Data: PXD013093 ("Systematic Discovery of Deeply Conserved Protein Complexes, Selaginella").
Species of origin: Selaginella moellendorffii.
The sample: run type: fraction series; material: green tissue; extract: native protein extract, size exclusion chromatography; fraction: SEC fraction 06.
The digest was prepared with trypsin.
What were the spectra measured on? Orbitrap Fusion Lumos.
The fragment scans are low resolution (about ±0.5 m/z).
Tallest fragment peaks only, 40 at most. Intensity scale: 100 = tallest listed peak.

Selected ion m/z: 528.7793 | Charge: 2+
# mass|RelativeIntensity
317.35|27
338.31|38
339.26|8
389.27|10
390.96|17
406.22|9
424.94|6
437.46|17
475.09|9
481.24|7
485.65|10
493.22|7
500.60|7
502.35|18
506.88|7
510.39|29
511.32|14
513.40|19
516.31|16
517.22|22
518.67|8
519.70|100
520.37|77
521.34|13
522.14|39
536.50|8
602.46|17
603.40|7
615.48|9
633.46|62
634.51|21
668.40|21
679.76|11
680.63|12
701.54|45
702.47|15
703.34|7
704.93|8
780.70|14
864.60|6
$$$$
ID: EFFPVVYR, probability 0.99
Modifications: none; Monoisotopic mass: 1055.5440 Da; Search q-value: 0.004; Order not shown by the fragments: E1-F2, Y7-R8
Explained peaks: {"338.31": "y_2", "437.46": "y_3", "536.50": "y_4", "633.46": "y_5", "317.35": "y_5(2+)", "780.70": "y_6", "390.96": "y_6(2+)", "615.48": "y_5-18", "406.22": "b_3-18", "602.46": "b_5-18", "701.54": "b_6-18", "864.60": "b_7-18", "519.70": "precursor-18(2+)", "634.51": "y_5 iso1", "702.47": "b_6-18 iso1"}